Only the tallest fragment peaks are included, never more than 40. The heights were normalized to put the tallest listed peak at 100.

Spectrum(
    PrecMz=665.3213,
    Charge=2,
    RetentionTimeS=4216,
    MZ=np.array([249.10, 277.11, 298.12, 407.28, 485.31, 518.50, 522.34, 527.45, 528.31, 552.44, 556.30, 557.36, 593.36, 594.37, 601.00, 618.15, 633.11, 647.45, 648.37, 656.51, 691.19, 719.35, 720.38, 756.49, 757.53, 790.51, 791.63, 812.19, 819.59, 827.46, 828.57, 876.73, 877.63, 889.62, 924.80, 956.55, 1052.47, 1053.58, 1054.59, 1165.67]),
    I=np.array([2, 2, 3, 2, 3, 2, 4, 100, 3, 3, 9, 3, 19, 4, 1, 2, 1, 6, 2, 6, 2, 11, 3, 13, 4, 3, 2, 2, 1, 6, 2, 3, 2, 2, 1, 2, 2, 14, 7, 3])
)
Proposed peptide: EFPEAYADFLK (prob. 0.99)
Precursor mass error: -0.6 ppm
Intensity explained: 85%
Bonds covered: 6 of 10
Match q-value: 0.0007
Explained peaks: 277.11 (b_2); 407.28 (y_3); 485.31 (b_4-H2O); 522.34 (y_4); 527.45 (y_9(2+)); 556.30 (b_5-H2O); 557.36 (b_5-H2O M+1); 593.36 (y_5); 594.37 (y_5 M+1); 656.51 (precursor-H2O(2+)); 719.35 (b_6-H2O); 720.38 (b_6-H2O M+1); 756.49 (y_6); 757.53 (y_6 M+1); 790.51 (b_7-H2O); 791.63 (b_7-H2O M+1); 827.46 (y_7); 828.57 (y_7 M+1); 1052.47 (b_9-H2O); 1053.58 (y_9); 1054.59 (y_9 M+1); 1165.67 (b_10-H2O)

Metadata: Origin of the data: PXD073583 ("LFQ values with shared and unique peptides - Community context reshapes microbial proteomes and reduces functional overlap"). Synthetic consortia of gut-derived bacteria were grown as single cultures, pairwise cultures and four-member communities in YCFA medium with wheat straw fiber or fructose as the carbon source. Proteomes of cell pellets and supernatants were profiled to test how community partners, versus carbon source, shape each species' protein abundance and functional overlap. Recorded for this sample: medium: YCFA medium. The proteins were cleaved with trypsin. How were the ions fragmented? By CID. The fragment scans are low resolution (about ±0.5 m/z).